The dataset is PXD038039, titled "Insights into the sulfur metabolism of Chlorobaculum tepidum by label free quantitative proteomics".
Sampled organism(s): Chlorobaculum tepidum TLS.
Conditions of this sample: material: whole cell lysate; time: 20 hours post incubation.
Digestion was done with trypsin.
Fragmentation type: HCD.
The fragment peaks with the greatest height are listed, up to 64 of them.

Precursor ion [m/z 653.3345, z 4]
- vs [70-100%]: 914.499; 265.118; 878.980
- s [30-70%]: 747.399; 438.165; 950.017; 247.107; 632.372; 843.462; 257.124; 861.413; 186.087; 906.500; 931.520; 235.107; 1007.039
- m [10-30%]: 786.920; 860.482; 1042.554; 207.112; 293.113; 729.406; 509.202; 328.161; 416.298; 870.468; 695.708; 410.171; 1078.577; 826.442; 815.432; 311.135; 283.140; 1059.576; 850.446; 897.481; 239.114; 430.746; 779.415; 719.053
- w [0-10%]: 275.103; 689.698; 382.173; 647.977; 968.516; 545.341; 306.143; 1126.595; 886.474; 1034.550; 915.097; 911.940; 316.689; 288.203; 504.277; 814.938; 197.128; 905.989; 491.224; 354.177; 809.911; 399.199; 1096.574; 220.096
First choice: EYYAANAAALDRELQALDSEIRK
P(correct): 0.99
Molecular formula: C113H180N32O39
Theoretical neutral mass: 2609.3085 Da
Mass error: +0.1 ppm
Intensity explained: 71%
Cleavages seen: 17 of 22
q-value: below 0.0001
Organism: Chlorobaculum tepidum
Precursor neutral mass: 2609.309 Da
Annotated peaks:
914.499: y16++
265.118: a2
878.980: y15++
747.399: y6
438.165: b3-H2O
950.017: y17++
632.372: y5
843.462: y14++
257.124: internal-AAN
186.087: internal-AN
931.520: y8
235.107: internal-YA
1007.039: y18++
786.920: y13++
860.482: y7
1042.554: y19++
207.112: internal-YA-CO
293.113: b2
729.406: y12++
509.202: b4-H2O
328.161: internal-AANA
416.298: y3
870.468: y15-NH3++
1059.576: y9
430.746: y7++
719.053: y20+++
275.103: b2-H2O
545.341: y4
306.143: internal-YAA
316.689: y5++
905.989: y16-NH3++